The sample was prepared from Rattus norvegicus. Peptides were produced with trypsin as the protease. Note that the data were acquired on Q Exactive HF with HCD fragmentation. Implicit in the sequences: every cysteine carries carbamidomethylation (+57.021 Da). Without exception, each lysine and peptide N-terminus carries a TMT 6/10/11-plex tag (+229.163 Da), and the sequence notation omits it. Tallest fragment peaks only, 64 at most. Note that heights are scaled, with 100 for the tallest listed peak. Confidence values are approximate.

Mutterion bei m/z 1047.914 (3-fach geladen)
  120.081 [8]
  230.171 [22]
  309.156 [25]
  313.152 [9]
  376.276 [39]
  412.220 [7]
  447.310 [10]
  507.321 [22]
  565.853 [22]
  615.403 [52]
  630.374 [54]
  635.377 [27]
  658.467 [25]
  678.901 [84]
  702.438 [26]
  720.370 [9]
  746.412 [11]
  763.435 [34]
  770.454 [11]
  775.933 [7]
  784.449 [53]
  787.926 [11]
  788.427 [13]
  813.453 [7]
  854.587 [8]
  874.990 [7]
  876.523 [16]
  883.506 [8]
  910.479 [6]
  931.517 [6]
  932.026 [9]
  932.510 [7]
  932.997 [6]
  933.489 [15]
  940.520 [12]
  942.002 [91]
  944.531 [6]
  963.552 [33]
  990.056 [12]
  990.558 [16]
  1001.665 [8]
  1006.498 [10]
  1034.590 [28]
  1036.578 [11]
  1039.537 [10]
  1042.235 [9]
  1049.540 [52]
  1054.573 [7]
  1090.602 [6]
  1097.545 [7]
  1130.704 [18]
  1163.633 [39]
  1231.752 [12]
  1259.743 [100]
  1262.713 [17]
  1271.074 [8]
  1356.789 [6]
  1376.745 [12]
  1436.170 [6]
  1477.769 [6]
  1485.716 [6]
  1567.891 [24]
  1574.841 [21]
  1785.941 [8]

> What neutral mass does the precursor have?
Neutral mass = 3 × (m/z − 1.00728) = 3140.720 Da.

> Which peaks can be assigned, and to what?
376.276: y1 +K; 507.321: y2 +M; 635.377: y3 +Q; 763.435: y4 +Q; 876.523: y5 +L; 963.552: y6 +S; 1034.590: y7 +A; 1163.633: y8 +E; 1376.745: y10 +NV; 1574.841: y12 +PT; 787.926: y12++; 1785.941: y14 +PN; 942.002: y15++ +P; 658.467: b2 +AK; 854.587: b4 +PV; 1001.665: b5 +F; 1130.704: b6 +E; 565.853: b6++; 1259.743: b7 +E; 630.374: b7++; 1356.789: b8 +P; 678.901: b8++; 1567.891: b10 +PN; 784.449: b10++; 883.506: b12++ +PT; 940.520: b13++ +N; 990.056: b14++ +V; 1054.573: b15++ +E; 746.412: y4-NH3; 932.997: y15-H2O++; 933.489: y15-NH3++; 775.933: b10-NH3++; 874.990: b12-NH3++; 931.517: b13-H2O++; 1231.752: a7; 1042.235: parent-NH3+++; 309.156: int(PPN); 313.152: int(NPT); 412.220: int(PTNV); 120.081: imm F; 230.171: cleaved tag; 788.427: y12++ M+1; 932.026: b13-H2O++ M+1; 990.558: b14++ M+1

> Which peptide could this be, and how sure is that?
AKPVFEEPPNPTNVEASLQQMK
Conf.: confident, 99%

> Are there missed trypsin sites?
The peptide contains none.

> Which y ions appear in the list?
y1, y2, y3, y4, y5, y6, y7, y8, y10, y12, y14 and y15.

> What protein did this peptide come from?
Tropomodulin-2 (Tmod2, P70566), residues 172 to 193.